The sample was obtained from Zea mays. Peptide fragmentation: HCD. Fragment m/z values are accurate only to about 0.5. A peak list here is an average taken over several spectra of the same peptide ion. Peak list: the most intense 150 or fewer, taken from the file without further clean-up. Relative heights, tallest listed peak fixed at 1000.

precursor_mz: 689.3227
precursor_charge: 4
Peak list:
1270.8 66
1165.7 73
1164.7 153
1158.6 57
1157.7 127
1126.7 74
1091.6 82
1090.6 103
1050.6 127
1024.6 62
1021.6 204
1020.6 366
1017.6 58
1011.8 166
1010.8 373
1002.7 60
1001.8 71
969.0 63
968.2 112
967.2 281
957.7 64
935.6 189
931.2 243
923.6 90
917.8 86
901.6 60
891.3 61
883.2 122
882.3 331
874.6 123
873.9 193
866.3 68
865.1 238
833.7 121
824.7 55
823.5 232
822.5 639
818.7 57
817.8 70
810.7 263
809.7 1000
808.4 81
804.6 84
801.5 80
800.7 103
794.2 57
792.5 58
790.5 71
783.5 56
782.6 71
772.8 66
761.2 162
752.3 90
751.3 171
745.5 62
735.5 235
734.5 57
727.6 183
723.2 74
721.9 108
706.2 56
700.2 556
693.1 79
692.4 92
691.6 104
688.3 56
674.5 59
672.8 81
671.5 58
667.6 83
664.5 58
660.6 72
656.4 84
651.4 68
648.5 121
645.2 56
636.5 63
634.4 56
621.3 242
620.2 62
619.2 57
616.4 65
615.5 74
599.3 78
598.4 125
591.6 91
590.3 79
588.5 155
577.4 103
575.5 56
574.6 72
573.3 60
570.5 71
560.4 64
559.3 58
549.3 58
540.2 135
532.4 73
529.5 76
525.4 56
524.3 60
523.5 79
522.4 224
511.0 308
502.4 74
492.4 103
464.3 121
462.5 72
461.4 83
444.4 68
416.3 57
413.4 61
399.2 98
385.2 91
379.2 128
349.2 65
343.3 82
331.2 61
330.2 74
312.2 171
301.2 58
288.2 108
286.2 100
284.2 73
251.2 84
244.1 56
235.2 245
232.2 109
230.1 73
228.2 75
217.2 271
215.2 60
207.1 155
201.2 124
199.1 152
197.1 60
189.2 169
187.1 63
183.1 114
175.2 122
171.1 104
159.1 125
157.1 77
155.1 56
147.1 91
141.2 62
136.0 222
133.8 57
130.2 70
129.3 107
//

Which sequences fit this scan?
ASESEAC(cam)SWEPHLLHPNGTEPLHR 0.99

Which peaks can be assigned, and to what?
b2-H2O+ at 141.2 | y1+ at 175.2 | b3+ at 288.2 | y2+ at 312.2 | y9++ at 511.0 | y4+ at 522.4 | y4+ iso1 at 523.5 | y5+ at 651.4 | y6-NH3+ or b7+ at 735.5 | y13++ at 761.2 | y14++ or y7+ at 809.7 | b8+ at 822.5 | b8+ iso1 at 823.5 | y8+ at 923.6 | y16++ at 967.2 | y17++ at 1010.8 | y9+ at 1020.6 | y9+ iso1 at 1021.6 | y18++ at 1090.6 | y10+ at 1157.7 | y10+ iso1 at 1158.6 | y11+ at 1270.8

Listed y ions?
y1, y2, y4, y5, y8, y9, y10, y11, y13, y16, y17 and y18.

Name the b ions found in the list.
b3 and b8.